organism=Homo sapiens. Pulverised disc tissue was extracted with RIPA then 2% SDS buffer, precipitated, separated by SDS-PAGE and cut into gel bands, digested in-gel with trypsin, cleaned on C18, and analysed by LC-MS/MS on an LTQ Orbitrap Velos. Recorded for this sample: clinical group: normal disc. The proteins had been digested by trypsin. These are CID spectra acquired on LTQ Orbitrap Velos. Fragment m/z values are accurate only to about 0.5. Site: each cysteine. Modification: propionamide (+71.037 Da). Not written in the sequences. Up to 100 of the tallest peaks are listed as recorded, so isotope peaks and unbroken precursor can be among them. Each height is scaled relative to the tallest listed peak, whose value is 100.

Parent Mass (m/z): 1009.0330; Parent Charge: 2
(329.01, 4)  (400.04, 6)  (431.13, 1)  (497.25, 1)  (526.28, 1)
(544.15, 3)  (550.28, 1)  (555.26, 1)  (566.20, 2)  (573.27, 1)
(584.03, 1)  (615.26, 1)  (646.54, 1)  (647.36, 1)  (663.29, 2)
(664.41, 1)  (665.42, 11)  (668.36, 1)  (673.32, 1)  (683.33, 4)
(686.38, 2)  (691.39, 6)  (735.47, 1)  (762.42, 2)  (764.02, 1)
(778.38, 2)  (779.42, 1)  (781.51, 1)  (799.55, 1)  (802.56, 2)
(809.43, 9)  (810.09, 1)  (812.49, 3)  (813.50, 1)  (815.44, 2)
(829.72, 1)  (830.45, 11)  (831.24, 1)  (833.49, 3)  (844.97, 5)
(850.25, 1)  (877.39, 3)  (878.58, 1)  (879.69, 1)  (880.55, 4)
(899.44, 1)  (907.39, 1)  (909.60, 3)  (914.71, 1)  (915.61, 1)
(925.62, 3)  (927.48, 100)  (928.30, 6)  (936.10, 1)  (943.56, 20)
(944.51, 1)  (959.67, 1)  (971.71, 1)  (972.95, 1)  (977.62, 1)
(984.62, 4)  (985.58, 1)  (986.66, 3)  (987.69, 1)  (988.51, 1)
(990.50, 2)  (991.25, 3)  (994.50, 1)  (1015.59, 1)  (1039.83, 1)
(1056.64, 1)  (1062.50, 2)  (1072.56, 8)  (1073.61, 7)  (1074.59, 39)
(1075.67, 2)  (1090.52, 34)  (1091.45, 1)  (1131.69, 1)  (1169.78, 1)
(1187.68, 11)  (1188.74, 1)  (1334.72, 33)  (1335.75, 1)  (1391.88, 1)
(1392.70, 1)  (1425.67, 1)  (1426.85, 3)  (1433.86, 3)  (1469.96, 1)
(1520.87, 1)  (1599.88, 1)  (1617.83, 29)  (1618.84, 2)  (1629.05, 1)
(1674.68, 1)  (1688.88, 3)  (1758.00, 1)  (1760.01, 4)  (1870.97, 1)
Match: GTVAAPSVFIFPPSDE(+14.02)QLK, 0.70; else GTVAAPSVFIFPPSD(+14.02)EQLK, 0.20
The site of the modification is ambiguous.
Protein match: Immunoglobulin kappa light chain (P0DOX7)
Position in protein: 108-126
Taxon: Homo sapiens
Measured neutral mass: 2016.051 Da
Peak annotations for the first candidate: 927.48 y8, 1074.59 y9, 1090.52 b11, 1334.72 y11, 1617.83 y14, 943.56 b10, 665.42 b8-18, 1187.68 y10 or b12, 830.45 y7 or b9, 809.43 y14^2, 1072.56 b11-18, 928.30 y8 M+1, 844.97 y15^2, 683.33 b8, 880.55 y16^2, 1760.01 y16, 1688.88 y15, 925.62 b10-18, 909.60 y8-18, 1433.86 y12, 566.20 b7-18, 1075.67 y9 M+1, 1618.84 y14 M+1, 1091.45 b11 M+1, 1335.75 y11 M+1, 944.51 b10 M+1